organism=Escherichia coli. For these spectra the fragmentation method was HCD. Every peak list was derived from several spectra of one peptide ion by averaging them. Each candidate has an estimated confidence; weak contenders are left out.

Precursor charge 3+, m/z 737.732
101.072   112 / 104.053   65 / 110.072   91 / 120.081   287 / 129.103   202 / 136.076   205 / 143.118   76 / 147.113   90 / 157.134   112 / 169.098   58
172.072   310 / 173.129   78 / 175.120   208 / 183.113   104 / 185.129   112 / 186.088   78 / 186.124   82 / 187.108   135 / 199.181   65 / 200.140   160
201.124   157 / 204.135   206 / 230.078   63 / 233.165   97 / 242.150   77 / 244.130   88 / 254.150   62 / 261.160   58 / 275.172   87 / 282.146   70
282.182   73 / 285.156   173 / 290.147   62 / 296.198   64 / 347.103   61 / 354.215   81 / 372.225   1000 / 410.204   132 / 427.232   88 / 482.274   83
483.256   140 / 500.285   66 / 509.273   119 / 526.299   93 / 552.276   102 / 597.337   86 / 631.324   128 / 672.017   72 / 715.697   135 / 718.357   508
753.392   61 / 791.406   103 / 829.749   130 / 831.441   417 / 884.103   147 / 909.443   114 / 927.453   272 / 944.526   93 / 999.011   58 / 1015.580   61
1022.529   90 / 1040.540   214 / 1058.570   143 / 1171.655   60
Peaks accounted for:
mz,ion
147.113,y(1) +K
204.135,y(2) +G
275.172,y(3) +A
372.225,y(4) +P
500.285,y(5) +Q
631.324,y(6) +M
718.357,y(7) +S
831.441,y(8) +L
944.526,y(9) +L
1058.570,y(10) +N
1171.655,y(11) +L
186.088,b(2) +QG
427.232,b(4) +IQ
526.299,b(5) +V
597.337,b(6) +A
927.453,b(10)
1040.540,b(11) +I
129.103,y(1)-18
186.124,y(2)-18
187.108,y(2)-17
354.215,y(4)-18
483.256,y(5)-17
282.146,b(3)-17
410.204,b(4)-17
509.273,b(5)-17
909.443,b(10)-18
1022.529,b(11)-18
101.072,a(1)
169.098,int(PA)
173.129,int(LS-28)
183.113,int(LS-18)
201.124,int(LS)
230.078,int(GDG)
242.150,int(IQ)
104.053,M immonium
Top candidate: QGIQVATGDGILNLLSMQPAGK [secure]
Modifications: none | Formula: C95H163N27O31S | Monoisotopic mass: 2210.1729 Da | Residues the ladder does not order: Q1-G2, I3-Q4, T7-G10